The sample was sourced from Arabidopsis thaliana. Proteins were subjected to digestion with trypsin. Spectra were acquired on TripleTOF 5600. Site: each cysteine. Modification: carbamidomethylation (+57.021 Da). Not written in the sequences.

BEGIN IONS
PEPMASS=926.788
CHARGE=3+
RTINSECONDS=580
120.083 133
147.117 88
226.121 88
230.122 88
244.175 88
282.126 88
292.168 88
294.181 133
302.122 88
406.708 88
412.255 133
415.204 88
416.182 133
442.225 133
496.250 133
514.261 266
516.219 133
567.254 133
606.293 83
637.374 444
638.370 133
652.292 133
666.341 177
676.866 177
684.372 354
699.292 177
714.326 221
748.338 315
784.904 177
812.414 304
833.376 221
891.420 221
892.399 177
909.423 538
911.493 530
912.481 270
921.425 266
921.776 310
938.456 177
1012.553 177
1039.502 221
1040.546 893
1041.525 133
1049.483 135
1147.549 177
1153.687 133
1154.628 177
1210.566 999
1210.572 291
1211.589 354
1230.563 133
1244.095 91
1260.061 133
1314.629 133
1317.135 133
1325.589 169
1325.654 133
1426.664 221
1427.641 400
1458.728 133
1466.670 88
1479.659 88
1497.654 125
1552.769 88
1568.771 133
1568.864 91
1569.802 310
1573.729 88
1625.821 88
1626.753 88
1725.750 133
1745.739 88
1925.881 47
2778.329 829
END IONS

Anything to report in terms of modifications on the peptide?
Yes, it has oxidation on M18.

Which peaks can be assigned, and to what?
[(120.083, "F immonium"), (147.117, "y1"), (294.181, "y2"), (406.708, "b7++"), (416.182, "int. QATD"), (442.225, "y7++"), (496.250, "b4-H2O"), (514.261, "b4"), (666.341, "b6-H2O"), (676.866, "b12++"), (684.372, "b6"), (784.904, "b14++"), (812.414, "b7"), (911.493, "b8"), (912.481, "b8 13C"), (1012.553, "a9"), (1039.502, "y18-NH3++"), (1040.546, "b9"), (1210.566, "y10"), (1211.589, "y10 13C"), (1325.589, "y11"), (1426.664, "y12"), (1479.659, "y13-H2O"), (1497.654, "y13"), (1568.771, "b14"), (2778.329, "parent")]

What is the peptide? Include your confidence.
RELDGIQVELQATDPTEM(+15.99)DLDVFK - 99%

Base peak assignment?
m/z 1210.566, ion y10, the last 10 residues (PTEMDLDVFK), charge 1+.

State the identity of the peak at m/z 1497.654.
The signal at m/z 1497.654 is annotated y13: the last 13 residues (ATDPTEMDLDVFK), charge 1+.

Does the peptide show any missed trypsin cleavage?
After R1; 1 in total.